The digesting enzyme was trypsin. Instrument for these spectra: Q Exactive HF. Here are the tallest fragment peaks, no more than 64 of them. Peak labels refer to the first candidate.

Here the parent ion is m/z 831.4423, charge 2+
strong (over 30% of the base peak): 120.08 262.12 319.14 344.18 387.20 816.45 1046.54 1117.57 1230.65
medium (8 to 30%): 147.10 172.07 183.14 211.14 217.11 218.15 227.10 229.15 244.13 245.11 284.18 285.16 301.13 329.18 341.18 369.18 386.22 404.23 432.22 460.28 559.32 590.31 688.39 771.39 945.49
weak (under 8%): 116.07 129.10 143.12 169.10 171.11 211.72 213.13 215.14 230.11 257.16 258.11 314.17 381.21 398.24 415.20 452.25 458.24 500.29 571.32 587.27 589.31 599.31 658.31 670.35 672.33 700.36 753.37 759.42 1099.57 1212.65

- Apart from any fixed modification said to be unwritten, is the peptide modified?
  No, none.

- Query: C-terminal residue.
  Lysine, K.

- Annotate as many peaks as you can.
  - 218.15: y2 +AK
- 460.28: y4 +LE
- 688.39: y6 +EV
- 759.42: y7 +A
- 816.45: y8 +G
- 945.49: y9 +E
- 1046.54: y10 +T
- 1117.57: y11 +A
- 1230.65: y12 +L
- 262.12: b2 +FN
- 319.14: b3 +G
- 432.22: b4 +I
- 129.10: y1-H2O
- 329.18: y3-H2O
- 1099.57: y11-H2O
- 1212.65: y12-H2O
- 301.13: b3-H2O
- 415.20: b4-NH3
- 700.36: b7-NH3
- 404.23: a4
- 143.12: internal-GI-CO
- 171.11: internal-GI
- 172.07: internal-NG
- 258.11: internal-EGA
- 285.16: internal-NGI
- 314.17: internal-LEA
- 398.24: internal-NGIL
- 120.08: imm F

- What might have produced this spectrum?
  FNGILATEGAEVLEAK - near certain

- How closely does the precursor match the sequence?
  Since the calculated m/z is 831.4409, the error works out to +1.7 ppm.

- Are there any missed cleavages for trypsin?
  None were missed.

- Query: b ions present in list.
  b2, b3 and b4.